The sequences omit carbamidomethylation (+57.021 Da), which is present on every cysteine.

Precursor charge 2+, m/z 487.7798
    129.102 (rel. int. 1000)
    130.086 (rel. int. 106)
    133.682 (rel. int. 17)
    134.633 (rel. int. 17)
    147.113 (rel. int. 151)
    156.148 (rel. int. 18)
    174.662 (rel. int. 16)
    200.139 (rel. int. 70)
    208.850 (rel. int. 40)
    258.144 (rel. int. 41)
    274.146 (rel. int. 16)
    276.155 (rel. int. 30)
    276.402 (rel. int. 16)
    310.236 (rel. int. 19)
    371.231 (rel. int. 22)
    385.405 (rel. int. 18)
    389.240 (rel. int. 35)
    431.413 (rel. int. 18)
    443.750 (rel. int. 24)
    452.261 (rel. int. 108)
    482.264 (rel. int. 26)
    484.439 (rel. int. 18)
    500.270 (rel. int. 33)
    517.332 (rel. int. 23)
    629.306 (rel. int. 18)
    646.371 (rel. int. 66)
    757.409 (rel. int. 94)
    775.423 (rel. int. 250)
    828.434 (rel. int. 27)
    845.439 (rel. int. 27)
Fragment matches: 147.113 y1 +K | 276.155 y2 +E | 389.240 y3 +L | 517.332 y4 +K | 646.371 y5 +E | 775.423 y6 +E | 452.261 y7++ +K | 200.139 b2 +AK | 828.434 b7 | 129.102 y1-H2O | 130.086 y1-NH3 | 258.144 y2-H2O | 371.231 y3-H2O | 757.409 y6-H2O | 443.750 y7-NH3++ | 500.270 int(EEKL)
Assignment: AKEEKLEK [high, 99%]
Modified residues: none; Elemental formula: C42H75N11O15; Theoretical neutral mass: 973.5444 Da; Share of listed intensity explained: 88%; Cleavages seen: 7 of 7; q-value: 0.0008; Organism: Homo sapiens; Measured neutral mass: 973.545 Da; Order not fixed by the main ion series: none

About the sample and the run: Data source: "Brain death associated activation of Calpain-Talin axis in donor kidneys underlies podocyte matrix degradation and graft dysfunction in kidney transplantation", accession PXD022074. Species: Homo sapiens. The sample: run type: fraction series; material: kidney cortex biopsy, pooled; fraction: gel slice 07. Cleaved with trypsin. Spectra from Q Exactive HF.